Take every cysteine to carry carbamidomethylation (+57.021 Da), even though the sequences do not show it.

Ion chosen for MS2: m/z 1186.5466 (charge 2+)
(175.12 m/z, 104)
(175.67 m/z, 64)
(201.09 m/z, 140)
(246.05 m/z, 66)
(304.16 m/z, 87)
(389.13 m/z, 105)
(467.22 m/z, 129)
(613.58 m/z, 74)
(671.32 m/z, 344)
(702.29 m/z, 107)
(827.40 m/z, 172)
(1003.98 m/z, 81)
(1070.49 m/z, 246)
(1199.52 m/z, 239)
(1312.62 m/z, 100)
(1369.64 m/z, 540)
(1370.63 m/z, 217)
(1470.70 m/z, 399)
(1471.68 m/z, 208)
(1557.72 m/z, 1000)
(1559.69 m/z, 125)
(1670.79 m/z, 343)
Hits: {"AEASDDLLSTGIENEGVGFYER": "99%"}
PTMs: none | Formula: C101H154N26O40 | Calculated monoisotopic mass: 2371.0816 Da | Mass error: -1.2 ppm | Intensity explained: 83% | Bonds covered: 13 of 21 | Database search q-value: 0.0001 | Protein match: Nephrocystin 3-like N-terminal domain-containing protein (ASPBRDRAFT_211648, A0A1L9U3L0) | Protein positions: 2033-2054 | Species: Aspergillus brasiliensis | Measured neutral mass: 2371.079 Da | Residues the ladder does not order: A1-E2, A3-L7, N14-E15, G16-V17, G18-F19
Peak assignments:
175.12 → y1
201.09 → b2
304.16 → y2
389.13 → internal ASDD
467.22 → y3
671.32 → y5
702.29 → b7
827.40 → y7
1070.49 → y9
1199.52 → y10
1312.62 → y11
1369.64 → y12
1470.70 → y13
1557.72 → y14
1670.79 → y15

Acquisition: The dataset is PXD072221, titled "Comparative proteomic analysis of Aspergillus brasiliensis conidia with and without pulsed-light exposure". Organism: Aspergillus brasiliensis CBS 101740. Sample details: strain: CBS 101740; material: conidia; treatment: untreated control; dose: 0 J/cm2. Digested with trypsin. The mass spectrometer was Q Exactive HF.